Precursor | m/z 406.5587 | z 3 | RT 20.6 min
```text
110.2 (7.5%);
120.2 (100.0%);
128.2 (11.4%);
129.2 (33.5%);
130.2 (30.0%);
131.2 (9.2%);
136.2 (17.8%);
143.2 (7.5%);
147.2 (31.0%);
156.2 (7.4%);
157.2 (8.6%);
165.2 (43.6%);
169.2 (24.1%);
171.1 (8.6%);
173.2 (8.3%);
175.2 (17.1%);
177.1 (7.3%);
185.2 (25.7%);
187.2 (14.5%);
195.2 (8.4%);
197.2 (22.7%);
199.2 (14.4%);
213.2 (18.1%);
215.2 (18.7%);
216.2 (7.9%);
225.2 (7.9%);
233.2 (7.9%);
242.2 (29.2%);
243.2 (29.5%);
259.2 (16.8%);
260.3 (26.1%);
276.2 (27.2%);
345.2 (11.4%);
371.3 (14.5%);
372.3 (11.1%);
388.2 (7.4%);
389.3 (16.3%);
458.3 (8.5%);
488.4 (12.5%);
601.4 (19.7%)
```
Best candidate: KSEIEELEIK
Confidence: 0.99
Monoisotopic mass: 1216.6551 Da | Intensity explained: 29% | Cleavages seen: 5 of 9 | Protein: Titin (LOC724192, A0A7M7FXL2) | Protein positions: 1535-1544 | Taxon: Apis mellifera | Order taken from the database: K1-E3, E5-L7
Annotation: 147.2 -> y1+ | 260.3 -> y2+ | 389.3 -> y3+ | 195.2 -> y3++ | 345.2 -> b3+ | 173.2 -> b3++ | 458.3 -> b4+ | 129.2 -> y1-H2O+ | 242.2 -> y2-H2O+ | 243.2 -> y2-NH3+ | 371.3 -> y3-H2O+

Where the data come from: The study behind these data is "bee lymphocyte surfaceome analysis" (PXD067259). Organism(s): Apis mellifera. The proteins had been digested by trypsin. Setup: Orbitrap Exploris 240, HCD. Fragments were measured at unit resolution, so match them within 0.5 m/z.